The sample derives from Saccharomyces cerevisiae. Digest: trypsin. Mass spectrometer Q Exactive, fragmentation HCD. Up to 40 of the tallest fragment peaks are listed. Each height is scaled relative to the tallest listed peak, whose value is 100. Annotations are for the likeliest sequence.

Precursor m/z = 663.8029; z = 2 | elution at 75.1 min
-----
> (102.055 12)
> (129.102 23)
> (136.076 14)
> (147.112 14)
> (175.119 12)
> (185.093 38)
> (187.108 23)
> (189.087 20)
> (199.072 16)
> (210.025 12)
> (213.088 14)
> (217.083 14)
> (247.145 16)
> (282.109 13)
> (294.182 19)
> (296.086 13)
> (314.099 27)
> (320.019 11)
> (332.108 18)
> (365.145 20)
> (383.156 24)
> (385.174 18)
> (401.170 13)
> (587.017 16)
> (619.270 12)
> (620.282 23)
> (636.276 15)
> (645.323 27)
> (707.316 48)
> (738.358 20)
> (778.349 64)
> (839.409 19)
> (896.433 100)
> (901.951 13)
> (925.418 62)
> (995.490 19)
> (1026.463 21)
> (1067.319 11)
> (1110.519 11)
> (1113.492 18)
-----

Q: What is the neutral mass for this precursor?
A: M = (m/z − 1.00728) × 2 = 1325.591 Da.

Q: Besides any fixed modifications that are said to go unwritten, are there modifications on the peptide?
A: Yes, it carries carbamidomethylation on C8.

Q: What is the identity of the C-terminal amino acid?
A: Lysine, symbol K.

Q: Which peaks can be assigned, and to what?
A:
147.112	y1
294.182	y2
738.358	y6
839.409	y7
896.433	y8
995.490	y9
1110.519	y10
217.083	b2
332.108	b3
129.102	y1-H2O
199.072	b2-H2O
314.099	b3-H2O
102.055	a1
189.087	a2

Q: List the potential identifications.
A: {"ESDVGTNC(+57.02)GLFK": "secure, 99%"}

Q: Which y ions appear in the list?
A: y1, y2, y6, y7, y8, y9 and y10.

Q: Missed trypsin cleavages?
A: Count: 0.

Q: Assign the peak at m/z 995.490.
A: m/z 995.490 is due to y9, that is, the last 9 residues (VGTNCGLFK), charge 1+.

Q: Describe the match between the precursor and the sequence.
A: The error is -0.7 ppm, given a calculated m/z of 663.8034.